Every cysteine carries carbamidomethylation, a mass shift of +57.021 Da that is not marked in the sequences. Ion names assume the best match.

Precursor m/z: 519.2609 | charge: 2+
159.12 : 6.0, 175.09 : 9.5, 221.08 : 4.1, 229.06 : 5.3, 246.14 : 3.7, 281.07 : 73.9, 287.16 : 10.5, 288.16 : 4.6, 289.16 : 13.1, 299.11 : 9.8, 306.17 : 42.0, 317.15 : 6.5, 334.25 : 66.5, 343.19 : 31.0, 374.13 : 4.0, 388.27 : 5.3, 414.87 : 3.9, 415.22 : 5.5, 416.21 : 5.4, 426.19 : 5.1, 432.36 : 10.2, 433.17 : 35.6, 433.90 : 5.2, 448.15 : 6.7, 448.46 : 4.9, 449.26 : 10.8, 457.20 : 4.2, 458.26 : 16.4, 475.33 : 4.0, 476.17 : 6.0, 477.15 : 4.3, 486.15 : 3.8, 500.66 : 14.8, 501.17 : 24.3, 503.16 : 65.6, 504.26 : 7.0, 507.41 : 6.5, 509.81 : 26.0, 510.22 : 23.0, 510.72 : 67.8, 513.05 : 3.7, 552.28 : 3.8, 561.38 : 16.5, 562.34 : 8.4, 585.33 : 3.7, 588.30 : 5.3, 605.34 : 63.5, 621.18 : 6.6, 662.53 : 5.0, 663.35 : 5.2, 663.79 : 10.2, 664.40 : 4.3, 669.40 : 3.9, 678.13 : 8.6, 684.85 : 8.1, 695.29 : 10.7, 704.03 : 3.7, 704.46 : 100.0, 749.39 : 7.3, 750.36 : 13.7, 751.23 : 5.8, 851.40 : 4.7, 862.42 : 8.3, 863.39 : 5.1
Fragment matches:
ion	m/z
y1 +R	175.09
y2 +A	246.14
y3 +P	343.19
y4 +D	458.26
y5 +F	605.34
y6 +V	704.46
y7 +F	851.40
y7++	426.19
b2 +WF	334.25
b3 +V	433.17
b5 +FD	695.29
b7 +PA	863.39
y5-NH3	588.30
b3-H2O	415.22
a2	306.17
a4	552.28
precursor-H2O++	510.72
Sequence: WFVFDPAR
How sure: 99%
Not ruled out: -
Modified residues: none; Formula: C52H68N12O11; Calculated monoisotopic mass: 1036.5131 Da; Precursor mass error: -5.6 ppm; Backbone bonds with an ion: 7 of 7; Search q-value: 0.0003; From protein: PH domain-containing protein (AB1Y20_006535, A0AB34J0X0); Position in protein: 29-36; Organism: Prymnesium parvum; Measured neutral mass: 1036.507 Da

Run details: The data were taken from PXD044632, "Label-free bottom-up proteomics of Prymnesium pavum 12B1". The sample originates from Prymnesium parvum. Sample details: strain: 12B1; material: lyophilized cell pellet; extract: tryptic peptides (urea/SDS lysate). Peptides were generated by digestion with trypsin. Spectra from Orbitrap Fusion, fragmentation method CID. Expect fragment mass errors of up to 0.5 m/z.